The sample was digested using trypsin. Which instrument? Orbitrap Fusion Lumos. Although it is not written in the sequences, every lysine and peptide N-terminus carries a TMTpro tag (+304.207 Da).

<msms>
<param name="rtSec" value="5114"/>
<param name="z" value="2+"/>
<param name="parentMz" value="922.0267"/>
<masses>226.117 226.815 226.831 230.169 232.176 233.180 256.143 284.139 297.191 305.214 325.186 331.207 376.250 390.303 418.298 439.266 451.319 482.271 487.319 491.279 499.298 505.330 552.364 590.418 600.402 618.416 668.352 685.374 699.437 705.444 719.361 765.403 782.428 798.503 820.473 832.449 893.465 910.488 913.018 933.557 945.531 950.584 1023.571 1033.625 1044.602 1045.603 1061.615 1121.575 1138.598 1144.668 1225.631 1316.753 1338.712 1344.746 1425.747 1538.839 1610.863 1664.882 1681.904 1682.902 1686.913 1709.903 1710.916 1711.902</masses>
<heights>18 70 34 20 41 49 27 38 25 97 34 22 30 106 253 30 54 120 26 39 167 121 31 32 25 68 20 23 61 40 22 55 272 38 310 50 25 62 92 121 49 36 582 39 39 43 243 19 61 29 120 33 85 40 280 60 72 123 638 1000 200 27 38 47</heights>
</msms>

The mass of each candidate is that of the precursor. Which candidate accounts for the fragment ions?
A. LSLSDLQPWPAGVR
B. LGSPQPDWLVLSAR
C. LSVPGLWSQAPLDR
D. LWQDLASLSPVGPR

The peptide is LSLSDLQPWPAGVR (A). The matched b and y ions number 18 for A, 2 for B, 5 for C and 2 for D.

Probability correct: 99%
Labelled peaks: 226.117: int(QP); 256.143: int(PW-CO); 284.139: int(PW); 305.214: intact tag; 325.186: int(PAGV); 331.207: y3; 390.303: a1; 418.298: b1; 482.271: y5-NH3; 487.319: b2-H2O; 499.298: y5; 505.330: b2; 590.418: a3; 600.402: b3-H2O; 618.416: b3; 668.352: y6-NH3; 685.374: y6; 705.444: b4; 765.403: y7-NH3; 782.428: y7; 820.473: b5; 893.465: y8-NH3; 910.488: y8; 913.018: prec-H2O++; 933.557: b6; 1023.571: y9; 1033.625: a7; 1061.615: b7; 1121.575: y10-NH3; 1138.598: y10; 1225.631: y11; 1316.753: a9; 1338.712: y12; 1344.746: b9; 1425.747: y13
Probable co-eluting peptide: ADGNGLLVVFTK, charge 2, m/z 921.55; its peaks: 451.319: y1; 491.279: b2; 552.364: y2; 699.437: y3; 719.361: b5; 798.503: y4; 832.449: b6; 945.531: b7; 1044.602: b8